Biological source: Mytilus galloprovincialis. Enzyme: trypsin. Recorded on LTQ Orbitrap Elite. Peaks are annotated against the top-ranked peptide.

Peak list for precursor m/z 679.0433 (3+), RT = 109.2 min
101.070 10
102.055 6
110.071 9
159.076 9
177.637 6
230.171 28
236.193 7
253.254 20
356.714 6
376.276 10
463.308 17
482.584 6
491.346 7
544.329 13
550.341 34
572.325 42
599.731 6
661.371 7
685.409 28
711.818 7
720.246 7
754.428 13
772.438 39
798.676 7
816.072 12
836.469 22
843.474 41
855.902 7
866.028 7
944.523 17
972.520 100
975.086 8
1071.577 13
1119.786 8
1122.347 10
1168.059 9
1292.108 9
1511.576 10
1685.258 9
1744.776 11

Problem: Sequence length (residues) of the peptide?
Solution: 15 residues.

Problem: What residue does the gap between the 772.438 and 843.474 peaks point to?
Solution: Between the peaks lies a gap of 71.036, matching alanine (A), for which the residue mass is 71.037.

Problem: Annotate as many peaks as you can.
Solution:
101.07,imm(Q)
102.06,imm(E)
159.08,internal-SA
230.17,intact tag
376.28,y1
463.31,y2
544.33,a3
550.34,y3
572.33,b3
661.37,y4-NH3
685.41,b4
754.43,b5-H2O
772.44,b5
836.47,y6
843.47,b6
944.52,a7
972.52,b7

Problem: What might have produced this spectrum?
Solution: [TMT6plex]-VNELSAEVQSAQSSK[TMT6plex]
Probability: 0.99

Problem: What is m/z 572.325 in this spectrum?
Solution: It is b3 at m/z 572.325: the first 3 residues (VNE), charge 1+.